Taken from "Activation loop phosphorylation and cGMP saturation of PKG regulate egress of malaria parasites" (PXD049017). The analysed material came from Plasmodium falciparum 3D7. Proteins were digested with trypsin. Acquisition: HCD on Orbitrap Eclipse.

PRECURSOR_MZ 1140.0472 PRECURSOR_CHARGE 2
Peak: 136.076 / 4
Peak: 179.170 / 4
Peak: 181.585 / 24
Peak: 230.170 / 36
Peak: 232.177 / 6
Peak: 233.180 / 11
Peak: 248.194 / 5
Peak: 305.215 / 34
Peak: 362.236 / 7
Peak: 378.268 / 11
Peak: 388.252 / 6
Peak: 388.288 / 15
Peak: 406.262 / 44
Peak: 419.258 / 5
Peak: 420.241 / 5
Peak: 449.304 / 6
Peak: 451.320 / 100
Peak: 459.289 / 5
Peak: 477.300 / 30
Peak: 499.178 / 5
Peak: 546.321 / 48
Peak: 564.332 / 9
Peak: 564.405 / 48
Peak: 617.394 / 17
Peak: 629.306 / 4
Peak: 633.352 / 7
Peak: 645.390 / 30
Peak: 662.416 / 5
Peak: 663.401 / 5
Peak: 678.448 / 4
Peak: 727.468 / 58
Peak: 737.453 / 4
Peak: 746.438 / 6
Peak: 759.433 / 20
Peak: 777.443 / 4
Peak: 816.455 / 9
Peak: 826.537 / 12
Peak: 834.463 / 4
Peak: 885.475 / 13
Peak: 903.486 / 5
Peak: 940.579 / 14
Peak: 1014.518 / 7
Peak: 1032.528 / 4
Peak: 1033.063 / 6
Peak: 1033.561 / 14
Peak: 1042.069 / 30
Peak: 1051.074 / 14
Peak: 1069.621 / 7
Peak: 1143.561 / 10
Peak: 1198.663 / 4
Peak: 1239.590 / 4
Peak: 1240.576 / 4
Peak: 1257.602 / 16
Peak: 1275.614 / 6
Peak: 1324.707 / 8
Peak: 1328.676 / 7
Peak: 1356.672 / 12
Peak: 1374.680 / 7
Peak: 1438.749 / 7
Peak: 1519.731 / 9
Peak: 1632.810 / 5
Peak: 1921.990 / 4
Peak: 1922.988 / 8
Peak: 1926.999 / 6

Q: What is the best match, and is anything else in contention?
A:
* (+304.21)-TAS(+79.97)VNGS(+79.97)EENVYLK(+304.21) [near certain, 99%]

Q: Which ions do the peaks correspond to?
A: 136.076: immonium Y; 305.215: cleaved tag; 378.268: a1; 406.262: b1; 449.304: a2; 451.320: y1; 459.289: b2-H2O; 477.300: b2; 546.321: b3-H3PO4; 564.405: y2; 645.390: b4-H3PO4; 727.468: y3; 759.433: b5-H3PO4; 816.455: b6-H3PO4; 826.537: y4; 940.579: y5; 1069.621: y6; 1198.663: y7; 1324.707: y9-H3PO4; 1438.749: y10-H3PO4

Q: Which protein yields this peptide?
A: Uncharacterized protein (PF3D7_1140400, Q8IHW1), residues 11 to 24.